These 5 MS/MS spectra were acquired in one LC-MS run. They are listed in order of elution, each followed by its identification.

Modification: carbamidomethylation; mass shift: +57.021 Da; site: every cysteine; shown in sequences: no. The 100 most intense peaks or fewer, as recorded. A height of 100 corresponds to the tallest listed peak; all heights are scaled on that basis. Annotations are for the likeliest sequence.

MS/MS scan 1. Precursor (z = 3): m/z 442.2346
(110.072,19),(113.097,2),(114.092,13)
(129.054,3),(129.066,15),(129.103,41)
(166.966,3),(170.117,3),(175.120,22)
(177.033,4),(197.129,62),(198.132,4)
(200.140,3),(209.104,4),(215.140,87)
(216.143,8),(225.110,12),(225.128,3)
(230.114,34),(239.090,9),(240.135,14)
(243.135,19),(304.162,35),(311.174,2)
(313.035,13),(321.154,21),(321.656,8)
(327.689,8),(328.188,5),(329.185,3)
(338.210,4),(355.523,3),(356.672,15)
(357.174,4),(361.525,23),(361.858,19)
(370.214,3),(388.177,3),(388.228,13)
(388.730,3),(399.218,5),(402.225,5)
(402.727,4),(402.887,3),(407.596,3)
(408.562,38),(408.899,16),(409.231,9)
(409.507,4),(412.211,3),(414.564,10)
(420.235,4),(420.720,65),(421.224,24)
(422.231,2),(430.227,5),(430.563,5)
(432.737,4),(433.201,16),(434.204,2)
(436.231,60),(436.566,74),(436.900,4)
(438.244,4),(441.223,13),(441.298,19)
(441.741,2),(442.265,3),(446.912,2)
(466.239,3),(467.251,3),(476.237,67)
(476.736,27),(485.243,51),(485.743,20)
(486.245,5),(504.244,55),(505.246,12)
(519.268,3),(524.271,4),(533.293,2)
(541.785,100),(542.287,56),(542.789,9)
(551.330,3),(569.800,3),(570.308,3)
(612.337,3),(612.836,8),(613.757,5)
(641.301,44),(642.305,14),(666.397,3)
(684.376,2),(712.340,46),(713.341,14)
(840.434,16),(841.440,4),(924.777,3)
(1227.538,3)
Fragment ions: 175.120 y_1 +R, 304.162 y_2 +E, 433.201 y_3 +E, 504.244 y_4 +A, 641.301 y_5 +H, 321.154 y_5++, 712.340 y_6 +A, 356.672 y_6++, 840.434 y_7 +K, 420.720 y_7++, 485.243 y_8++ +E, 541.785 y_9++ +L, 361.525 y_9+++, 412.211 y_7-NH3++, 476.237 y_8-H2O++, 666.397 b_6-H2O, 402.225 b_7-H2O++, 438.244 b_8-NH3++, 436.231 prec-H2O+++, 436.566 prec-NH3+++, 200.140 int. KA, 209.104 int. AH, 215.140 int. LE-CO, 243.135 int. LE, 311.174 int. EKA-H2O, 329.185 int. EKA, 357.174 int. NLE, 442.265 int. LEKA, 466.239 int. EKAH, 110.072 imm(H), 216.143 int. LE-CO isotope, 321.656 y_5++ isotope, 361.858 y_9+++ isotope, 402.727 b_7-H2O++ isotope, 421.224 y_7++ isotope, 434.204 y_3 isotope, 436.900 prec-NH3+++ isotope, 476.736 y_8-H2O++ isotope, 485.743 y_8++ isotope, 486.245 y_8++ 2nd isotope, 505.246 y_4 isotope, 542.287 y_9++ isotope, 542.789 y_9++ 2nd isotope, 642.305 y_5 isotope, 713.341 y_6 isotope, 841.440 y_7 isotope
Peptide: KNLEKAHAEER
Probability: 0.90
Modifications: none
Bond coverage: 9 of 10
Neutral mass: 1323.682 Da
Order not fixed by the main ion series: K1-N2

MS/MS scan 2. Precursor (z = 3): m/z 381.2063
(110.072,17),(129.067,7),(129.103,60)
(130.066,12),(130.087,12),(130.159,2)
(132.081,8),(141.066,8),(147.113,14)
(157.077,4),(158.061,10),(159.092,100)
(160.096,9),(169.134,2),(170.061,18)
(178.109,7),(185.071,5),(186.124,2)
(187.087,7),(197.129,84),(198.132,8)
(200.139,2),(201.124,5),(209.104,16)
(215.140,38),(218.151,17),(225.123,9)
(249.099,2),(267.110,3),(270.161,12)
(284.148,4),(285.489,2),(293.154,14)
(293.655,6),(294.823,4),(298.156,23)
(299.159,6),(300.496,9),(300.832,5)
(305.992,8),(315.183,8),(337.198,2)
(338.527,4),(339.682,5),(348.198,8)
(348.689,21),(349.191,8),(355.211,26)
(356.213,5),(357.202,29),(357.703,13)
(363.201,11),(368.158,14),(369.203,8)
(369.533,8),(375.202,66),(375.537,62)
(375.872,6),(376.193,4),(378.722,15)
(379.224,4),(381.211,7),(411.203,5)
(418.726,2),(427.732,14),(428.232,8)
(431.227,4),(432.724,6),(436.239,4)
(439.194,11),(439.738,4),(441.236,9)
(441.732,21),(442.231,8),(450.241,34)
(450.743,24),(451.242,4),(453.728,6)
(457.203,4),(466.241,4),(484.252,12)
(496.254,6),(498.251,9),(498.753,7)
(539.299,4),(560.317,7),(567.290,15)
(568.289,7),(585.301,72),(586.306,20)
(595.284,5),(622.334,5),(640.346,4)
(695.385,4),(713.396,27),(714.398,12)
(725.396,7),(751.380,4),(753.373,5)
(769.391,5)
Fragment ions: 147.113 y_1 +K, 218.151 y_2 +A, 355.211 y_3 +H, 178.109 y_3++, 484.252 y_4 +E, 585.301 y_5 +T, 293.154 y_5++, 713.396 y_6 +K, 357.202 y_6++, 450.241 y_7++ +W, 300.496 y_7+++, 498.251 b_8++, 129.103 y_1-H2O, 130.087 y_1-NH3, 200.139 y_2-H2O, 201.124 y_2-NH3, 337.198 y_3-H2O, 466.241 y_4-H2O, 567.290 y_5-H2O, 284.148 y_5-H2O++, 695.385 y_6-H2O, 348.198 y_6-H2O++, 348.689 y_6-NH3++, 441.236 y_7-H2O++, 441.732 y_7-NH3++, 225.123 b_2-H2O, 411.203 b_3-H2O, 539.299 b_4-H2O, 640.346 b_5-H2O, 769.391 b_6-H2O, 453.728 b_7-H2O++, 215.140 a_2, 375.202 prec-H2O+++, 209.104 int. HA, 249.099 int. EH-H2O, 267.110 int. EH, 315.183 int. WK, 368.158 int. TEH, 439.194 int. TEHA, 496.254 int. KTEH, 110.072 imm(H), 159.092 imm(W), 160.096 imm(W) isotope, 293.655 y_5++ isotope, 300.832 y_7+++ isotope, 349.191 y_6-NH3++ isotope, 356.213 y_3 isotope, 357.703 y_6++ isotope, 375.537 prec-H2O+++ isotope, 375.872 prec-H2O+++ 2nd isotope, 442.231 y_7-NH3++ isotope, 450.743 y_7++ isotope, 451.242 y_7++ 2nd isotope, 498.753 b_8++ isotope, 568.289 y_5-H2O isotope, 586.306 y_5 isotope, 714.398 y_6 isotope
Peptide: ELWKTEHAK
Probability: 0.99
Modifications: none
Bond coverage: 7 of 8
Neutral mass: 1140.597 Da
Order not fixed by the main ion series: E1-L2

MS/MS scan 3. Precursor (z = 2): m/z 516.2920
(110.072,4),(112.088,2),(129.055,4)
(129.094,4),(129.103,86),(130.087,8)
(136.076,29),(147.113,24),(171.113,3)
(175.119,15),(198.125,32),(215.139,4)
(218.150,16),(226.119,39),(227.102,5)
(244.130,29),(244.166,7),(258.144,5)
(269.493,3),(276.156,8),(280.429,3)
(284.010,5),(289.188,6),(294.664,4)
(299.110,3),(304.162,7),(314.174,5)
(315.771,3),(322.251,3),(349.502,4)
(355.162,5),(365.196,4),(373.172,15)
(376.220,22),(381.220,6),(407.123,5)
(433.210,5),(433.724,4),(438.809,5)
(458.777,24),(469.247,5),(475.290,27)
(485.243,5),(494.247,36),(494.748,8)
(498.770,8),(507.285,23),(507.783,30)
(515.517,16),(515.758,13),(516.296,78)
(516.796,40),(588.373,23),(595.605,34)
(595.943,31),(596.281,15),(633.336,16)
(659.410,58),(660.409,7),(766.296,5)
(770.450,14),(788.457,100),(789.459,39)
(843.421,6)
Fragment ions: 147.113 y_1 +K, 218.150 y_2 +A, 289.188 y_3 +A, 376.220 y_4 +S, 475.290 y_5 +V, 588.373 y_6 +L, 659.410 y_7 +A, 788.457 y_8 +E, 458.777 y_9++ +K, 244.130 b_2 +N(+0.98)K, 373.172 b_3 +E, 129.103 y_1-H2O, 130.087 y_1-NH3, 226.119 b_2-H2O, 227.102 b_2-NH3, 355.162 b_3-H2O, 507.285 prec-H2O++, 507.783 prec-NH3++, 258.144 int. KE, 314.174 int. EAL, 660.409 y_7 isotope, 789.459 y_8 isotope
Peptide: N(+0.98)KEALVSAAK
Probability: 0.99
Modifications: deamidation on N1
Bond coverage: 9 of 9
Neutral mass: 1030.569 Da
Order not fixed by the main ion series: none

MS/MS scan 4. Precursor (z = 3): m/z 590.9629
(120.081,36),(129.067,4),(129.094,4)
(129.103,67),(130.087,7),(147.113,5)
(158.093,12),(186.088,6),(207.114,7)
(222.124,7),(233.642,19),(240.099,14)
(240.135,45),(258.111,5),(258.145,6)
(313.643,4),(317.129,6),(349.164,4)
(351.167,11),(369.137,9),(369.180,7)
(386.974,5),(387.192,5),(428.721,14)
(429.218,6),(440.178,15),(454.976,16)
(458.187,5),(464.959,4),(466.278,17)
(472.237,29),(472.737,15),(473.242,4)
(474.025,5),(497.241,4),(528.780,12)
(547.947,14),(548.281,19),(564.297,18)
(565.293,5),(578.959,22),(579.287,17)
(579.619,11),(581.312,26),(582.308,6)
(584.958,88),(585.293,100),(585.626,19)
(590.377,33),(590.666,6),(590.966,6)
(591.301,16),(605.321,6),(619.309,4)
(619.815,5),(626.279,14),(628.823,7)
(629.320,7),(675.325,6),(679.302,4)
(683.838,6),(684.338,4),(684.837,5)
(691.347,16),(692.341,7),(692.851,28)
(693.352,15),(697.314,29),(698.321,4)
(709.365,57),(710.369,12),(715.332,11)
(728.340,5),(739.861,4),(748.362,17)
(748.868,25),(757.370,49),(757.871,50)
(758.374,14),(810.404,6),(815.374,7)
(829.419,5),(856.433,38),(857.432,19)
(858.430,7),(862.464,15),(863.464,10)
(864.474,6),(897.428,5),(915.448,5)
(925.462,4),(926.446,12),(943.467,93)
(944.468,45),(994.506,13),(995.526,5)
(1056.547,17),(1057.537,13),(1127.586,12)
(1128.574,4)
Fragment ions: 147.113 y_1 +K, 466.278 y_3 +RY, 233.642 y_3++, 581.312 y_4 +D, 709.365 y_5 +Q, 856.433 y_6 +F, 428.721 y_6++, 943.467 y_7 +S, 472.237 y_7++, 1056.547 y_8 +I, 528.780 y_8++, 1127.586 y_9 +A, 564.297 y_9++, 628.823 y_10++ +E, 692.851 y_11++ +Q, 757.370 y_12++ +E, 547.947 y_13+++ +K, 258.145 b_2 +EK, 387.192 b_3 +E, 715.332 b_6 +QEA, 915.448 b_8 +IS, 129.103 y_1-H2O, 130.087 y_1-NH3, 691.347 y_5-H2O, 692.341 y_5-NH3, 925.462 y_7-H2O, 926.446 y_7-NH3, 619.815 y_10-H2O++, 683.838 y_11-H2O++, 748.362 y_12-H2O++, 240.135 b_2-H2O, 369.180 b_3-H2O, 497.241 b_4-H2O, 626.279 b_5-H2O, 313.643 b_5-H2O++, 697.314 b_6-H2O, 349.164 b_6-H2O++, 810.404 b_7-H2O, 897.428 b_8-H2O, 584.958 prec-H2O+++, 590.966 prec+++, 240.099 int. EQ-H2O, 258.111 int. EQ, 458.187 int. EQEA, 120.081 imm(F), 472.737 y_7++ isotope, 473.242 y_7++ 2nd isotope, 548.281 y_13+++ isotope, 585.293 prec-H2O+++ isotope, 585.626 prec-H2O+++ 2nd isotope, 629.320 y_10++ isotope, 684.338 y_11-H2O++ isotope, 684.837 y_11-H2O++ 2nd isotope, 693.352 y_11++ isotope, 698.321 b_6-H2O isotope, 710.369 y_5 isotope, 748.868 y_12-H2O++ isotope, 757.871 y_12++ isotope, 758.374 y_12++ 2nd isotope, 857.432 y_6 isotope, 858.430 y_6 2nd isotope, 944.468 y_7 isotope
Peptide: EKEQEAISFQDRYK
Probability: 0.99
Modifications: none
Bond coverage: 12 of 13
Neutral mass: 1769.867 Da
Order not fixed by the main ion series: R12-Y13

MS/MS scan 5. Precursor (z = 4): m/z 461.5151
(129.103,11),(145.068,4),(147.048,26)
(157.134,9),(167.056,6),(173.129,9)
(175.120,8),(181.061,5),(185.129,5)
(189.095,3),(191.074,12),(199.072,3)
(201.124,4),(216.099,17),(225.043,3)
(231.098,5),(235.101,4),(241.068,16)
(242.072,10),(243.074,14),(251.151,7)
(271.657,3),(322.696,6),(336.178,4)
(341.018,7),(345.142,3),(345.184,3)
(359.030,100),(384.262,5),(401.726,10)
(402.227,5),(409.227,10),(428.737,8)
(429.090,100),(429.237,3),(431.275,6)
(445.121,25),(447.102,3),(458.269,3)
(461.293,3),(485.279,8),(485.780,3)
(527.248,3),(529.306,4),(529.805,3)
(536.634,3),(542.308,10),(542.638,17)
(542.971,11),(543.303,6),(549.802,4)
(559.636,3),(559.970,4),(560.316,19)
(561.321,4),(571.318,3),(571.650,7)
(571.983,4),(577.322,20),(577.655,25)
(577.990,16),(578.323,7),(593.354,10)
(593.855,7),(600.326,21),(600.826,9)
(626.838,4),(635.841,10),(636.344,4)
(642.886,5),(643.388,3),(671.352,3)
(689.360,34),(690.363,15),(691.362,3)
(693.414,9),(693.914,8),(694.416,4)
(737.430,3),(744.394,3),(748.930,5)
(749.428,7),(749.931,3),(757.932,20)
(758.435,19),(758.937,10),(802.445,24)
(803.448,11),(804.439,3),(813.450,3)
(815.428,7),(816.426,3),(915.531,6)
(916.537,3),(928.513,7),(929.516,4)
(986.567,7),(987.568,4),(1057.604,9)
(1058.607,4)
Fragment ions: 175.120 y_1 +R, 431.275 y_3 +QK, 560.316 y_4 +E, 689.360 y_5 +E, 345.184 y_5++, 802.445 y_6 +I, 401.726 y_6++, 915.531 y_7 +I, 458.269 y_7++, 986.567 y_8 +A, 1057.604 y_9 +A, 529.306 y_9++, 593.354 y_10++ +K, 642.886 y_11++ +V, 693.414 y_12++ +T, 757.932 y_13++ +E, 577.322 y_15+++ +SQ, 201.124 b_2 +IS, 928.513 b_9, 542.308 y_4-H2O, 271.657 y_4-H2O++, 671.352 y_5-H2O, 336.178 y_5-H2O++, 485.279 y_8-NH3++, 748.930 y_13-H2O++, 813.450 y_14-NH3++, 173.129 a_2, 345.142 int. SQE, 384.262 int. KAAI, 402.227 y_6++ isotope, 485.780 y_8-NH3++ isotope, 529.805 y_9++ isotope, 561.321 y_4 isotope, 577.655 y_15+++ isotope, 577.990 y_15+++ 2nd isotope, 578.323 y_15+++ 3rd isotope, 593.855 y_10++ isotope, 643.388 y_11++ isotope, 690.363 y_5 isotope, 691.362 y_5 2nd isotope, 693.914 y_12++ isotope, 694.416 y_12++ 2nd isotope, 749.428 y_13-H2O++ isotope, 749.931 y_13-H2O++ 2nd isotope, 758.435 y_13++ isotope, 758.937 y_13++ 2nd isotope, 803.448 y_6 isotope, 916.537 y_7 isotope, 929.516 b_9 isotope, 987.568 y_8 isotope, 1058.607 y_9 isotope
Peptide: ISQETVKAAIIEEQKR
Probability: 0.99
Modifications: none
Bond coverage: 14 of 15
Neutral mass: 1842.031 Da
Order not fixed by the main ion series: Q14-K15

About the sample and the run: The sample originates from Homo sapiens. Digestion was done with trypsin. Fragment ions were generated by HCD.